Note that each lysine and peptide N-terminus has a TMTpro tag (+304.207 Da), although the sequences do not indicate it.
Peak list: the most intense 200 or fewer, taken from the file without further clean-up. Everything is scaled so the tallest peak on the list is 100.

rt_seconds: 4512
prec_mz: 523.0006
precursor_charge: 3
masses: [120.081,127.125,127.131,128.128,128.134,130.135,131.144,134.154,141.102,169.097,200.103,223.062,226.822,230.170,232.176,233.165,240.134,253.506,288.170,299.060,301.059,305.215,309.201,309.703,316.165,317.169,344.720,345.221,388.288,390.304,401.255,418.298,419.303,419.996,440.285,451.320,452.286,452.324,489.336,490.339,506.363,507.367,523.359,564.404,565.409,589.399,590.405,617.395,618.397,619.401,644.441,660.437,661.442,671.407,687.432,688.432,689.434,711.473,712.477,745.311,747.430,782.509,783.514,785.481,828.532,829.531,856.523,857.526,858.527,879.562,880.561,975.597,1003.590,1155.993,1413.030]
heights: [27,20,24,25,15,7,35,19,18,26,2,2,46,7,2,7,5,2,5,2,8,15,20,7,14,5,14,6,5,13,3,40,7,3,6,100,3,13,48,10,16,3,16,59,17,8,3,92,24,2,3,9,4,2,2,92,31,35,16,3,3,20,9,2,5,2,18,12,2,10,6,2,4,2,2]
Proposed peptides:
- IAQAPAFLK (0.99)
Modifications: only the fixed ones; Formula: C62[13C]14H125N13[15N]4O17; Intensity explained: 84%; Observed mass: 1565.980 Da; Residues whose order the peaks leave open: none
Interpreted peaks:
120.081  Imm-F
127.125  reporter ion
127.131  reporter ion
128.128  reporter ion
128.134  reporter ion
130.135  reporter ion
131.144  reporter ion
134.154  reporter ion
141.102  int AP-CO
169.097  int AP
200.103  int AQ
240.134  int APA
305.215  intact tag
316.165  int PAF
317.169  int PAF 13C
390.304  a1
418.298  b1
419.303  b1 13C
440.285  y5²⁺
451.320  y1
452.324  y1 13C
489.336  b2
490.339  b2 13C
564.404  y2
565.409  y2 13C
589.399  a3
590.405  a3 13C
617.395  b3
618.397  b3 13C
619.401  b3 13C2
660.437  a4
661.442  a4 13C
671.407  b4-NH3
688.432  b4
689.434  b4 13C
711.473  y3
712.477  y3 13C
782.509  y4
783.514  y4 13C
785.481  b5
828.532  a6
829.531  a6 13C
856.523  b6
857.526  b6 13C
858.527  b6 13C2
879.562  y5
880.561  y5 13C
975.597  a7
1003.590  b7

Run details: Digestion enzyme: trypsin. The data come from Orbitrap Fusion Lumos.